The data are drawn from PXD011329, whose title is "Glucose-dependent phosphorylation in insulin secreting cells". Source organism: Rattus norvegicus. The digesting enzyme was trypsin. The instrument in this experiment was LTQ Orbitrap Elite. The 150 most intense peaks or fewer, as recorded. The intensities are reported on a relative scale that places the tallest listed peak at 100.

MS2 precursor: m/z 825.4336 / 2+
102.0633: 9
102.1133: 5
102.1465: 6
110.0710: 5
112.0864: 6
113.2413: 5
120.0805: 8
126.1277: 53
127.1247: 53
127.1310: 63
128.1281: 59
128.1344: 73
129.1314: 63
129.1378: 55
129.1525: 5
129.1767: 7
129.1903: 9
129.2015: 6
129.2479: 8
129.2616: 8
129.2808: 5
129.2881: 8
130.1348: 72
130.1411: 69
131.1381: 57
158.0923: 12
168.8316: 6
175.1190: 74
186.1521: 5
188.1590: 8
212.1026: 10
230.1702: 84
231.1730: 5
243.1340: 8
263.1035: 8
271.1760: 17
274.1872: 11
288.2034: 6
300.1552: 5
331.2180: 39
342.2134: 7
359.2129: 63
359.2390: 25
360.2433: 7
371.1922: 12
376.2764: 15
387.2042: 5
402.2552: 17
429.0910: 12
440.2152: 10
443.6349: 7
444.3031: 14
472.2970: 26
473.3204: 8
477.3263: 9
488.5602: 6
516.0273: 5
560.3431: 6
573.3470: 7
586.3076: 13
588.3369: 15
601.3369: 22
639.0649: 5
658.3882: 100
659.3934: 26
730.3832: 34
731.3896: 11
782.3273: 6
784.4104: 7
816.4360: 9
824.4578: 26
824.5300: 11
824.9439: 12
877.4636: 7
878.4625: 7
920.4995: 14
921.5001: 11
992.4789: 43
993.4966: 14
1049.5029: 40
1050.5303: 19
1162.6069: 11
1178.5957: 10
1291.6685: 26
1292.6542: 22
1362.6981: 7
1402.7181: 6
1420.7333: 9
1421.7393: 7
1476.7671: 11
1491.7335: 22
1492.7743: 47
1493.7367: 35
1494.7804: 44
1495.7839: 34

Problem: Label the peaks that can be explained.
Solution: y1+ +R at 175.1190, y2+ +L at 288.2034, y3+ +A at 359.2390, y6+ +GLE at 658.3882, y11+ at 1291.6685, b1+ +(tmt)-E at 359.2129, b2+ +I at 472.2970, b3+ +E at 601.3369, b4+ +E at 730.3832, b6+ +FD at 992.4789, b7+ +G at 1049.5029, y1-NH3+ at 158.0923, y2-NH3+ at 271.1760, y3-NH3+ at 342.2134, a1+ at 331.2180, a2+ at 444.3031, a3+ at 573.3470, prec-H2O++ at 816.4360, int(IE) at 243.1340, int(FD) at 263.1035, int(GLE) at 300.1552, int(GLEA) at 371.1922, imm R-NH3 at 112.0864, imm F at 120.0805, intact tag at 230.1702, reporter ion at 126.1277, reporter ion at 127.1247, reporter ion at 127.1310, reporter ion at 128.1281, reporter ion at 128.1344, reporter ion at 129.1314, reporter ion at 129.1378, reporter ion at 130.1348, reporter ion at 130.1411, reporter ion at 131.1381, intact tag isotope at 231.1730, y3+ isotope at 360.2433, y6+ isotope at 659.3934, b4+ isotope at 731.3896

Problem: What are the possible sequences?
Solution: (tmt)-EIEEFDGLEALR
Assignment confidence: 0.99
Other possibilities: nothing close